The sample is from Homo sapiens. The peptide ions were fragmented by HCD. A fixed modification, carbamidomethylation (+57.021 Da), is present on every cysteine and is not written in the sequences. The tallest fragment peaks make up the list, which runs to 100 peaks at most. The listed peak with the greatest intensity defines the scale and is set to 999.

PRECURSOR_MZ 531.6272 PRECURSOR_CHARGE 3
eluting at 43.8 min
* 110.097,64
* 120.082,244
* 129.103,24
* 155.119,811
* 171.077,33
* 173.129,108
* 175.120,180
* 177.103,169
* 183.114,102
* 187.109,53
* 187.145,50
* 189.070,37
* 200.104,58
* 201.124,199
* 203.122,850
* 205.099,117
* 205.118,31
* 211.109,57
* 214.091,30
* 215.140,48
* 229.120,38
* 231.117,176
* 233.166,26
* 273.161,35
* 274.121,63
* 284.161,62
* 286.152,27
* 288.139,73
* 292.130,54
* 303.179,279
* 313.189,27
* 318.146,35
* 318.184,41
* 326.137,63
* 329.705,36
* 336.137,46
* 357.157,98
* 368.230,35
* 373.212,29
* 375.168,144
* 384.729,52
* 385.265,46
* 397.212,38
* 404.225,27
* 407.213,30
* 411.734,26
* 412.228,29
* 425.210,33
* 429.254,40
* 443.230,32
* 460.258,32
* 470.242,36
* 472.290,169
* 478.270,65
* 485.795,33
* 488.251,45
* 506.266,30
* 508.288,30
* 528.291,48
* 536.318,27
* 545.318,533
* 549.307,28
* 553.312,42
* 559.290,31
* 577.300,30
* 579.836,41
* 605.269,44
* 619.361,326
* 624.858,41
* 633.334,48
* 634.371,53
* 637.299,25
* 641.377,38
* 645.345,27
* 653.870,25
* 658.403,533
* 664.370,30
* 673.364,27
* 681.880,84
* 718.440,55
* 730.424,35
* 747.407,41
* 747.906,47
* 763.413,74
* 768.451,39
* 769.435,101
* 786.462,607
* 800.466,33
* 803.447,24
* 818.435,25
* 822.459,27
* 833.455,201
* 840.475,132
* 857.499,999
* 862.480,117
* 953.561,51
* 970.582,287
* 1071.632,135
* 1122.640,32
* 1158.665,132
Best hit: VMGFSTLAQLKQRN
Certainty: 0.99
Mods: none
Chemical formula: C69H117N21O20S
Calculated mass: 1591.8504 Da
Precursor error: +5.8 ppm
Bond coverage: 10 of 13
Neutral mass: 1591.860 Da
Peak labels: y7 (857.50), a2 (203.12), y6 (786.46), y4 (545.32), y5 (658.40), y8 (970.58), immonium F (120.08), b2 (231.12), internal-GF-CO (177.10), y9 (1071.63), y7-NH3 (840.48), y10 (1158.67), internal-GF (205.10), y6-NH3 (769.44), y12++ (681.88), b3 (288.14), internal-GFS-H2O (274.12), internal-AQ (200.10), internal-GFS (292.13), y8-NH3 (953.56), internal-TL-CO (187.15), internal-TL (215.14), y4-NH3 (528.29), y13++ isotope (747.91), internal-MGF (336.14), y10++ (579.84), y13++ (747.41), y7++ (429.25), y5-NH3 (641.38), internal-MG (189.07), y5++ (329.71), y4++ (273.16), y8++ (485.80), internal-STLA (373.21), y9++ (536.32), y12-NH3++ (673.36), internal-LAQ (313.19)